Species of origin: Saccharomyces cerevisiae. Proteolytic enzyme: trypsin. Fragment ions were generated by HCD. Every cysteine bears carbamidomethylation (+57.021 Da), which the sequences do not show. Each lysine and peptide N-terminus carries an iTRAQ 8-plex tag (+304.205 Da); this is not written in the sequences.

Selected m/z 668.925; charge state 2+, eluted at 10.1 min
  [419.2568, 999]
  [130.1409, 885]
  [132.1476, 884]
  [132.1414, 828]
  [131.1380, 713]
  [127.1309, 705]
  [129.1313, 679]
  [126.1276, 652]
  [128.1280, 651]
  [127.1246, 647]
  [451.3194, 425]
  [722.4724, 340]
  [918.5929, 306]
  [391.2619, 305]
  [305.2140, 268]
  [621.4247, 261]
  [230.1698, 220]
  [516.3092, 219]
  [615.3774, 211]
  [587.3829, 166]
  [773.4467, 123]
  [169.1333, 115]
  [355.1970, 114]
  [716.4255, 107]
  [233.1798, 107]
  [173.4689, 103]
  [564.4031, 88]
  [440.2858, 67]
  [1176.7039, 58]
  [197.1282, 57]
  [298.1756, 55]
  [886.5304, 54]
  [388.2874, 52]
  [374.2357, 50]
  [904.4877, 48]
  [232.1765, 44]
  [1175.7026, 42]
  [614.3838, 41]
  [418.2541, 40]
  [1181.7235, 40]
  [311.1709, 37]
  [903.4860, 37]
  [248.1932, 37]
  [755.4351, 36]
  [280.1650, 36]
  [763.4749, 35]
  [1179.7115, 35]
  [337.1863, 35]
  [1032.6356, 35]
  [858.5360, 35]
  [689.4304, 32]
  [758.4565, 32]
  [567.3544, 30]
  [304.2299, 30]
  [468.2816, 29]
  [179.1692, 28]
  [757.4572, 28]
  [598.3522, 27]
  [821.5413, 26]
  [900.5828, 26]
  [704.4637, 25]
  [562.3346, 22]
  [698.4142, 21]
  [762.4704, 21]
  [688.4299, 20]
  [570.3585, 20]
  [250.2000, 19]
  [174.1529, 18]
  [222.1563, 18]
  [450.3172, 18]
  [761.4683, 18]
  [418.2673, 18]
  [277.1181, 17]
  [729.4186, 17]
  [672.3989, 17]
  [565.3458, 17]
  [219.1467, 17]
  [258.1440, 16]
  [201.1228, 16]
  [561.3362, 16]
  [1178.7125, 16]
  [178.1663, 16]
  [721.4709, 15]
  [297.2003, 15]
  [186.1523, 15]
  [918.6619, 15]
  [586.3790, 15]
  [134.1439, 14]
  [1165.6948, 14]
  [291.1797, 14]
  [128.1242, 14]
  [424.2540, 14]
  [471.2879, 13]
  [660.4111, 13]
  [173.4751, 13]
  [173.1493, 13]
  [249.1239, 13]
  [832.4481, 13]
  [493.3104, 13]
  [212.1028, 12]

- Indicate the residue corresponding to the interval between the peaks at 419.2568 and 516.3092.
  Taking the difference yields 97.0524, in agreement with proline (P), residue mass 97.0528.

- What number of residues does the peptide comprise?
  7 residues long.

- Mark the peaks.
  y1 +K	451.3194
y2 +I	564.4031
y3 +G	621.4247
y4 +T	722.4724
y5 +V	821.5413
y6 +P	918.5929
b1 +N	419.2568
b2 +P	516.3092
b3 +V	615.3774
b4 +T	716.4255
b5 +G	773.4467
b6 +I	886.5304
y4-H2O	704.4637
y6-H2O	900.5828
b3-NH3	598.3522
b4-H2O	698.4142
b5-H2O	755.4351
a1	391.2619
a3	587.3829
a4	688.4299
a6	858.5360
prec-NH3^2	660.4111
int. VTG	258.1440
int. PVT-H2O	280.1650
int. PVT	298.1756
int. PVTG	355.1970
int. PVTGI	468.2816
cleaved tag	305.2140

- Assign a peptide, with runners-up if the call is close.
  NPVTGIK
Estimated confidence: firm
Competing matches: nothing close

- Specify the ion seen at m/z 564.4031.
  m/z 564.4031: y2, the last 2 residues (IK), charge 1+.